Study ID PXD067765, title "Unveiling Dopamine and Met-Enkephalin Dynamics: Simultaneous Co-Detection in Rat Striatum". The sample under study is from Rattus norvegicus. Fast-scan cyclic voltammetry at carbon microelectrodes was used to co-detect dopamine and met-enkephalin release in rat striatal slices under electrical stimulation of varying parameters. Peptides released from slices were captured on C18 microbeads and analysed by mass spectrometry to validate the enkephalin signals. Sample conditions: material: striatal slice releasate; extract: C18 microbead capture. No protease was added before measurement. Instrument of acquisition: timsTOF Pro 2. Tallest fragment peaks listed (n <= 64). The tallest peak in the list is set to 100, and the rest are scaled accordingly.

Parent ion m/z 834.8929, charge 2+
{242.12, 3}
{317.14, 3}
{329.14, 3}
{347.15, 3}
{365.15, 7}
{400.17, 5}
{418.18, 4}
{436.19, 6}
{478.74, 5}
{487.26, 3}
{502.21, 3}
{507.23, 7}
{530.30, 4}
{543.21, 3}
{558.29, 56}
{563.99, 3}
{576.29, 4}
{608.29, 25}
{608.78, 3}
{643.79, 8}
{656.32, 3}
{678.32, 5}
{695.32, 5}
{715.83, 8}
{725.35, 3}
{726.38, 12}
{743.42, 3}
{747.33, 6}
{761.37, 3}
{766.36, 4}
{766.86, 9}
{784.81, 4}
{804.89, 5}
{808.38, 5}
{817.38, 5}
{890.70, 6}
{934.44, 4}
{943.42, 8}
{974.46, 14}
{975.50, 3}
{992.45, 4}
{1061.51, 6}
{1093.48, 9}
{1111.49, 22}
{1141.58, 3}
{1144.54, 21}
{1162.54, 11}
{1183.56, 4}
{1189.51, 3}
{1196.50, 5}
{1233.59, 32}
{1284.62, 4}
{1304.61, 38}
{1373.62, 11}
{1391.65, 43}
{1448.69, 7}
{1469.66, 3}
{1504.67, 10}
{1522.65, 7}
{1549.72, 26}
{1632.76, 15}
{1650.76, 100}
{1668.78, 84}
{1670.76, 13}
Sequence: RQTTAPATM(ox)STAASGTT [almost certain]
Modified residues: oxidation on M9
Molecular formula: C65H113N21O28S
Monoisotopic mass: 1667.7785 Da
Precursor error: -4.3 ppm
Intensity explained: 67%
Backbone bonds with an ion: 11 of 16
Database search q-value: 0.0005
Protein match: Calcium/calmodulin-dependent protein kinase type II subunit beta (Camk2b, P08413)
Residues: 318-334
Taxon: Rattus norvegicus
Precursor neutral mass: 1667.771 Da
Order taken from the database: R1-T4, P6-A7, T8-M9
Fragment ions: 365.15 (y4+), 436.19 (y5+), 507.23 (y6+), 608.29 (y7+), 695.32 (y8+), 943.42 (y10+), 1111.49 (y12+), 487.26 (b4+), 558.29 (b5+), 726.38 (b7+), 974.46 (b9+), 1061.51 (b10+), 1162.54 (b11+), 1233.59 (b12+), 1304.61 (b13+), 1391.65 (b14+), 1448.69 (b15+), 1549.72 (b16+), 347.15 (y4-H2O+), 418.18 (y5-H2O+), 1093.48 (y12-H2O+), 478.74 (b9-H2O++), 1144.54 (b11-H2O+), 608.78 (b12-NH3++), 643.79 (b13-H2O++), 1373.62 (b14-H2O+), 715.83 (b15-H2O++), 766.36 (b16-H2O++), 766.86 (b16-NH3++), 530.30 (a5+), 1668.78 (prec+), 317.14 (int(ASGT))